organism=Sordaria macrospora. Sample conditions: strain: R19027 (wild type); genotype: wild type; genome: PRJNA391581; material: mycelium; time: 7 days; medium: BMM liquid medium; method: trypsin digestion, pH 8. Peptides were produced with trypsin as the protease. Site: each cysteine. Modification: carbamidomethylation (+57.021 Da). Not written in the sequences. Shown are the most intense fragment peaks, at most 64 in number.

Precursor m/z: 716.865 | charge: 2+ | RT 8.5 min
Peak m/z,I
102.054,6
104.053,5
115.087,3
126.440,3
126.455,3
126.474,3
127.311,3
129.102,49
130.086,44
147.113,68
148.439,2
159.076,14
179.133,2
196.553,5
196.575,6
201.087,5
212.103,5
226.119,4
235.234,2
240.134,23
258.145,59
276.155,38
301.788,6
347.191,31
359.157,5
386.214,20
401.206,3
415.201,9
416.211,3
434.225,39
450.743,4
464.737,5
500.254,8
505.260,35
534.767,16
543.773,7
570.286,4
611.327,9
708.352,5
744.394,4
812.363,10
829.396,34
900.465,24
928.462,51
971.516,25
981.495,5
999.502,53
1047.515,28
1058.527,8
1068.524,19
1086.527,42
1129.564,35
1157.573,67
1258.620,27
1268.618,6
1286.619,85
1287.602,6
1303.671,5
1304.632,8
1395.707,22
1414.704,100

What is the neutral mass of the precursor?
By the relation M = (m/z − 1.00728) × 2, M is 1431.715 Da.

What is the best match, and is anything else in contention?
QTRPQSMVASAEK
Match confidence: 0.99

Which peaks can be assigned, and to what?
147.113,y1
276.155,y2
347.191,y3
434.225,y4
505.260,y5
1047.515,y10
386.214,b3
611.327,b5
829.396,b7
415.201,b7^2
928.462,b8
464.737,b8^2
999.502,b9
500.254,b9^2
1086.527,b10
543.773,b10^2
1157.573,b11
1286.619,b12
129.102,y1-H2O
130.086,y1-NH3
258.145,y2-H2O
416.211,y4-H2O
212.103,b2-H2O
812.363,b7-NH3
981.495,b9-H2O
1068.524,b10-H2O
534.767,b10-H2O^2
570.286,b11-H2O^2
1268.618,b12-H2O
900.465,a8
1258.620,a12
708.352,precursor-NH3^2
159.076,internal-AS
201.087,internal-AE
226.119,internal-PQ
359.157,internal-ASAE
102.054,E immonium
104.053,M immonium

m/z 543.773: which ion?
Ion: b10^2. m/z: 543.773. Corresponds to the first 10 residues (QTRPQSMVAS), charge 2+.

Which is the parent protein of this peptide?
Uncharacterized protein (SMACR_01977, A0A8S8ZPR4), residues 386 to 398.

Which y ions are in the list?
y1, y2, y3, y4, y5 and y10.

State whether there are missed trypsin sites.
No site was missed.